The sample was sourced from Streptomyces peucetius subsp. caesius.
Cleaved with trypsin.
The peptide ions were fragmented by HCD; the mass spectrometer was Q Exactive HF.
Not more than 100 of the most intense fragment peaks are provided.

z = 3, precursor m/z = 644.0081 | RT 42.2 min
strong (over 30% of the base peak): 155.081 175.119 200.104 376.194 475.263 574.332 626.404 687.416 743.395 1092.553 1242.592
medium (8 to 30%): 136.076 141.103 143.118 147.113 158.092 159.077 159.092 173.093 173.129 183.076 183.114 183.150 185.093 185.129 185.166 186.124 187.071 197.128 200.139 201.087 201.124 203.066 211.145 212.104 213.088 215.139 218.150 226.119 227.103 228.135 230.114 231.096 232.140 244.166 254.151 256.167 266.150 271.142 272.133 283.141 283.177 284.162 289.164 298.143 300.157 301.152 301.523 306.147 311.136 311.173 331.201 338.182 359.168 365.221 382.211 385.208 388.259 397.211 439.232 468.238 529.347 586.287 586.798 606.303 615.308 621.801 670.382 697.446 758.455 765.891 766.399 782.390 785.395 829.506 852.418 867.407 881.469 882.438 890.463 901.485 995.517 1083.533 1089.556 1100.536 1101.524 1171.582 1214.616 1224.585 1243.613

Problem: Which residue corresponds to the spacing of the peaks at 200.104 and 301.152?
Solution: Observed 101.048, residue mass 101.048, matched to threonine (T).

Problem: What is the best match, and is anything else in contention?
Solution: AGATVTTVHPLSTAEEFAK
Est. probability: 90%

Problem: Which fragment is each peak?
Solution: y1 at 147.113, y2 at 218.150, y3 at 365.221, y3 2+ at 183.114, y9 at 995.517, y10 at 1092.553, y11 2+ at 615.308, y14 2+ at 765.891, y17 2+ at 901.485, b3 at 200.104, b4 at 301.152, y2-H2O at 200.139, y2-NH3 at 201.124, y11-H2O 2+ at 606.303, b4-H2O at 283.141, b5-H2O at 382.211, y14 2+ isotope at 766.399
Probable co-eluting peptide: ESTGRPELTEAAIVVSGGR, 3+, precursor 643.68. Ions: y1 at 175.119, y2 at 232.140, y3 at 289.164, y4 at 376.194, y5 at 475.263, y6 at 574.332, y7 at 687.416, y8 at 758.455